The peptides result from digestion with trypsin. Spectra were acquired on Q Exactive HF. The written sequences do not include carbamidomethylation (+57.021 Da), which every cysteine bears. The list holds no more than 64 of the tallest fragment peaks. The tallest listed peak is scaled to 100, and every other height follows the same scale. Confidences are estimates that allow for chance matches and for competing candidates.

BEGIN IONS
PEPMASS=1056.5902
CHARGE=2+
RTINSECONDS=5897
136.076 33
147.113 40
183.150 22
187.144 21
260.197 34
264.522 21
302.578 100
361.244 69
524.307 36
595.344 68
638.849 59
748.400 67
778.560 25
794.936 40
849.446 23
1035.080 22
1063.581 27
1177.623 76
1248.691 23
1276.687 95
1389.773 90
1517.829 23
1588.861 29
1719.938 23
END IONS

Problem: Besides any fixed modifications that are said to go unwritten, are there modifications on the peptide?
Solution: No reportable modification.

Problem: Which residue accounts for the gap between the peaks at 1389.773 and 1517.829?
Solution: The gap comes to 128.056. The residue that fits is glutamine (Q), residue mass 128.059.

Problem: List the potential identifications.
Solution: LRDSYITTLNVLQAYTLK [confident, 99%]

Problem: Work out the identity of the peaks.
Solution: b11+ at 1276.69 | b12+ at 1389.77 | b10+ at 1177.62 | y3+ at 361.24 | y5+ at 595.34 | b6+ at 748.40 | b11++ at 638.85 | y1+ at 147.11 | b14++ at 794.94 | y4+ at 524.31 | y2+ at 260.20 | Y immonium at 136.08 | b14+ at 1588.86 | b9+ at 1063.58 | a11+ at 1248.69 | b13+ at 1517.83 | b7+ at 849.45

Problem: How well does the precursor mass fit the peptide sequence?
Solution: +1.5 ppm, based on a calculated m/z of 1056.5886.